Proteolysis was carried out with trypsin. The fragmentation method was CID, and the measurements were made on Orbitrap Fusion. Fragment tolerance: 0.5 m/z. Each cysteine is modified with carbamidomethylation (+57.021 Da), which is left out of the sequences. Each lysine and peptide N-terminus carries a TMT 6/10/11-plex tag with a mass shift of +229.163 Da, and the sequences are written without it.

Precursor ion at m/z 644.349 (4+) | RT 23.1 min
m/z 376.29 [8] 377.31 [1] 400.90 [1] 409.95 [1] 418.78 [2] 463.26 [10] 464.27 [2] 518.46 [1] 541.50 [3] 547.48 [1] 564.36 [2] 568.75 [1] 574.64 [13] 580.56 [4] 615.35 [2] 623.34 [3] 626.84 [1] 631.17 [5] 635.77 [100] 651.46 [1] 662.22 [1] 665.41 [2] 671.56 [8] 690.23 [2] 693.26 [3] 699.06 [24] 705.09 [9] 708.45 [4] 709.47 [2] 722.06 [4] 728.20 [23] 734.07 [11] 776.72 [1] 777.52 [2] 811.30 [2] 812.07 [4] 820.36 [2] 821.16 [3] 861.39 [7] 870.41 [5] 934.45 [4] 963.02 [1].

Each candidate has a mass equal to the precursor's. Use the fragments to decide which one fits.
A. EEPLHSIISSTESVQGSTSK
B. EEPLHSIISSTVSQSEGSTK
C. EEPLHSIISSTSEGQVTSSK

Chosen: A (EEPLHSIISSTESVQGSTSK). Tally of matched b and y ions: 14 for A, 8 for B and 9 for C.

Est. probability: 99%
Annotated peaks: 376.29 (y1), 377.31 (y1 iso1), 463.26 (y2), 464.27 (y2 iso1), 564.36 (y3), 574.64 (b8^2+), 705.09 (y12-18^2+), 708.45 (y5), 709.47 (y5 iso1)